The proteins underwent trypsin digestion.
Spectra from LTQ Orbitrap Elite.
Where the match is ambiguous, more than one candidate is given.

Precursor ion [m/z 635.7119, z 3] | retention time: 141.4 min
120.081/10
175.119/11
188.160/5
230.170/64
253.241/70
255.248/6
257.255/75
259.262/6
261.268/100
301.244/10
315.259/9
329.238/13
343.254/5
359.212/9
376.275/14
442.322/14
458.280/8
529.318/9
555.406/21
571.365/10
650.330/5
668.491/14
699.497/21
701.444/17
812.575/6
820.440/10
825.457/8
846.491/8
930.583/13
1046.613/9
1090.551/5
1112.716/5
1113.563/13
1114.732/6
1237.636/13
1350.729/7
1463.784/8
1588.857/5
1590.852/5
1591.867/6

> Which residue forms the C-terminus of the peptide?
Arginine, symbol R.

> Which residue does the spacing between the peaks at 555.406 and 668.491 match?
The interval measures 113.085 and matches leucine or isoleucine (L/I), residue mass 113.084.

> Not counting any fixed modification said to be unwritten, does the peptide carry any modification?
Yes, modified as follows: a TMT 6/10/11-plex tag on the N-terminus and a TMT 6/10/11-plex tag on K11.

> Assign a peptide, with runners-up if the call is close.
(tmt)-VILLFDEQGEK(tmt)R
Certainty: 99%

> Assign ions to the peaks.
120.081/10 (imm. F)
175.119/11 (y1)
188.160/5 (unassigned)
230.170/64 (intact tag)
253.241/70 (unassigned)
255.248/6 (unassigned)
257.255/75 (unassigned)
259.262/6 (unassigned)
261.268/100 (unassigned)
301.244/10 (a1)
315.259/9 (unassigned)
329.238/13 (b1)
343.254/5 (unassigned)
359.212/9 (unassigned)
376.275/14 (unassigned)
442.322/14 (b2)
458.280/8 (unassigned)
529.318/9 (unassigned)
555.406/21 (b3)
571.365/10 (unassigned)
650.330/5 (unassigned)
668.491/14 (b4)
699.497/21 (unassigned)
701.444/17 (unassigned)
812.575/6 (unassigned)
820.440/10 (unassigned)
825.457/8 (unassigned)
846.491/8 (y5)
930.583/13 (b6)
1046.613/9 (unassigned)
1090.551/5 (unassigned)
1112.716/5 (unassigned)
1113.563/13 (unassigned)
1114.732/6 (unassigned)
1237.636/13 (y8)
1350.729/7 (y9)
1463.784/8 (unassigned)
1588.857/5 (unassigned)
1590.852/5 (unassigned)
1591.867/6 (unassigned)